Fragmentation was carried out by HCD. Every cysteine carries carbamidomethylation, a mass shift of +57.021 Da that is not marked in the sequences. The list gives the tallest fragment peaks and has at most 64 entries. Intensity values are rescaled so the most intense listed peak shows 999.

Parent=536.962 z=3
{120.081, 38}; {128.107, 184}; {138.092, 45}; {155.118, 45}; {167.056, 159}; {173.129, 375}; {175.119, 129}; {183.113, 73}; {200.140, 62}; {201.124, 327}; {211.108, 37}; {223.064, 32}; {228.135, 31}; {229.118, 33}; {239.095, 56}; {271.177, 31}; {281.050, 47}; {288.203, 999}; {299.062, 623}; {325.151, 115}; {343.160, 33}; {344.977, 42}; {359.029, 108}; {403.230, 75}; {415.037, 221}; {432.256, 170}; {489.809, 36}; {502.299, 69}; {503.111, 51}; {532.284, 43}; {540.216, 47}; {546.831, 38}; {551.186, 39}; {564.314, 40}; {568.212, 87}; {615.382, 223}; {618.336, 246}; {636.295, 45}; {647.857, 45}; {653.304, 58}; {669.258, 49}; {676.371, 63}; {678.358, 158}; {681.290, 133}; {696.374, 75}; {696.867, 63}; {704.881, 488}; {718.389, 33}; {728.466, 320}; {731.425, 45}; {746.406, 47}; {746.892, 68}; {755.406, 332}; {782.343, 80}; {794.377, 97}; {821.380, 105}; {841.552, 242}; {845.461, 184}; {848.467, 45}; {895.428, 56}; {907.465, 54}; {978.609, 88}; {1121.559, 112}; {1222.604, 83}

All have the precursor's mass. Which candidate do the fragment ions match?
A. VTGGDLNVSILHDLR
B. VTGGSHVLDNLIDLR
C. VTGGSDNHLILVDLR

C fits best. Matching the b and y ions to the spectrum gives 8 for A, 8 for B and 15 for C.

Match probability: 99%
Annotation:
175.12	y1 +R
288.20	y2 +L
403.23	y3 +D
502.30	y4 +V
615.38	y5 +L
728.47	y6 +I
841.55	y7 +L
978.61	y8 +H
489.81	y8 2+
546.83	y9 2+ +N
647.86	y11 2+ +SD
676.37	y12 2+ +G
704.88	y13 2+ +G
755.41	y14 2+ +T
201.12	b2 +VT
271.18	y2-NH3
696.37	y13-NH3 2+
746.41	y14-H2O 2+
746.89	y14-NH3 2+
183.11	b2-H2O
173.13	a2
229.12	int. DL